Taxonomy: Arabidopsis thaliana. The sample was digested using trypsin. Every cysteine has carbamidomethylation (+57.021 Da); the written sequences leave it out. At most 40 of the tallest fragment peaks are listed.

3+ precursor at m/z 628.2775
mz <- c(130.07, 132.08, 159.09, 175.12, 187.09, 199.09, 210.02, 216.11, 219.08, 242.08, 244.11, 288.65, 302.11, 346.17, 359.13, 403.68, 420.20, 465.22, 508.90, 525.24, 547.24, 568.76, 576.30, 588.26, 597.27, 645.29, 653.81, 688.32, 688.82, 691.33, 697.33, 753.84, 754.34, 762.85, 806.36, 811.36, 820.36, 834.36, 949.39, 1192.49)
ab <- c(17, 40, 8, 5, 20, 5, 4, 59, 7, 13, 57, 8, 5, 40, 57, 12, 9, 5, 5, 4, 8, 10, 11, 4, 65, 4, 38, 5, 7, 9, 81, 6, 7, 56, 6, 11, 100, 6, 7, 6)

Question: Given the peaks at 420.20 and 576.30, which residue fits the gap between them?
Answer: The two peaks differ by 156.10; this matches arginine (R), residue mass 156.10.

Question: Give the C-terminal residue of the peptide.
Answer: R (arginine).

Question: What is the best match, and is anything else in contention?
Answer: GWDMSLGSKDDDRGMGR
Confidence in the match: 99%
Close rivals: nothing close

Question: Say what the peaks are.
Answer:
159.09: imm(W)
175.12: y(1)
216.11: a(2)
219.08: int(MS)
244.11: b(2)
288.65: y(5)^2
302.11: int(WD)
346.17: y(6)^2
359.13: b(3)
403.68: y(7)^2
420.20: y(4)
508.90: y(14)^3
525.24: y(9)^2
547.24: y(15)^3
568.76: y(10)^2
576.30: y(5)
588.26: y(11)-H2O^2
597.27: y(11)^2
645.29: y(12)-NH3^2
653.81: y(12)^2
688.32: y(13)-H2O^2
688.82: y(13)-NH3^2
691.33: y(6)
697.33: y(13)^2
753.84: y(14)-H2O^2
754.34: y(14)-NH3^2
762.85: y(14)^2
806.36: y(7)
811.36: y(15)-H2O^2
820.36: y(15)^2
1192.49: b(11)